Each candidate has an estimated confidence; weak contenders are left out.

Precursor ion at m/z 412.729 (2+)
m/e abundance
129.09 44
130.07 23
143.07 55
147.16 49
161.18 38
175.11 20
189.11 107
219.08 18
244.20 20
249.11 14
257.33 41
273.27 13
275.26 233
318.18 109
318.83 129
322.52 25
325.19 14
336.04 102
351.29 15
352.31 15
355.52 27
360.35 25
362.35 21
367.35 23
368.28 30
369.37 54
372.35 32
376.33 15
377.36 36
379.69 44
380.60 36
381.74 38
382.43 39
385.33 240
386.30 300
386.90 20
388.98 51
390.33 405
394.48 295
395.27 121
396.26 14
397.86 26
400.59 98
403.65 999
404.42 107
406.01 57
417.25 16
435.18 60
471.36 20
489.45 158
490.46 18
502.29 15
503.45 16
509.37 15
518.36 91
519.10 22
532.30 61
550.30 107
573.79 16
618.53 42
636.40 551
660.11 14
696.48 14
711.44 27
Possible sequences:
1. STFVN(deam)KK (99%)
Explained intensity: 58% | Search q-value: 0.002 | From protein: Small ribosomal subunit protein uS10 (rpsJ, Q8A475) | Location: 53-59 | Taxon: Bacteroides thetaiotaomicron | Neutral mass: 823.443 Da | Stretches of unproven order: none
Annotated peaks:
147.16  y(1)
275.26  y(2)
390.33  y(3)
489.45  y(4)
636.40  y(5)
318.83  y(5) 2+
369.37  y(6) 2+
189.11  b(2)
435.18  b(4)
550.30  b(5)
129.09  y(1)-H2O
257.33  y(2)-H2O
372.35  y(3)-H2O
318.18  b(3)-H2O
532.30  b(5)-H2O
161.18  a(2)
403.65  precursor-H2O 2+
490.46  y(4) M+1

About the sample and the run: Organism of origin: Bacteroides thetaiotaomicron. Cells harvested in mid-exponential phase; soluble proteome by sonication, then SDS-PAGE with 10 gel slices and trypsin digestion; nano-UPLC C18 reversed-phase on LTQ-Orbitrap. Conditions of this sample: strain: 3731. Protease: trypsin. Mass spectrometer: LTQ Orbitrap Classic. Fragmentation method: CID. Fragment masses are of low resolution, good to about 0.5 m/z.